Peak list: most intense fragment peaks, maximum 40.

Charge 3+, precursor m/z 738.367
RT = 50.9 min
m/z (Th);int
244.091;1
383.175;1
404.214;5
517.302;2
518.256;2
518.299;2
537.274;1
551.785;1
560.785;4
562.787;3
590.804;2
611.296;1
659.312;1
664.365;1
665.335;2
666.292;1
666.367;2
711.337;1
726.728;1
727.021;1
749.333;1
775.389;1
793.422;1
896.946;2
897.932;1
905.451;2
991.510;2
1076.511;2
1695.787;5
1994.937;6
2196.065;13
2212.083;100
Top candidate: LGEHN[Deamidated]IDVLEGNEQFIN[Deamidated]AAK (prob. 55%) or LGEHNIDVLEGNEQFIN[Deamidated]AAK picked at isotope +1 (prob. 20%)
Labelled peaks (first sequence): y_4 at 404.214, y_5 at 517.302, b_6 at 665.335, b_16++ at 905.451, y_9++ at 518.256, b_16-NH3++ at 896.946, b_13++ at 711.337, y_12-NH3++ at 659.312, y_7-NH3 at 775.389, y_11++ at 611.296, y_6 at 664.365

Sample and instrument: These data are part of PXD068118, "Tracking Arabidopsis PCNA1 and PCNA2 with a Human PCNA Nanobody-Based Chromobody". The sample material stems from Arabidopsis thaliana. Sample details: material: flower buds; treatment: pull-down with RFP-Trap; extract: formaldehyde cross-linked RFP-Trap immunoprecipitate. Proteins were subjected to digestion with trypsin. Instrument | timsTOF Pro 2.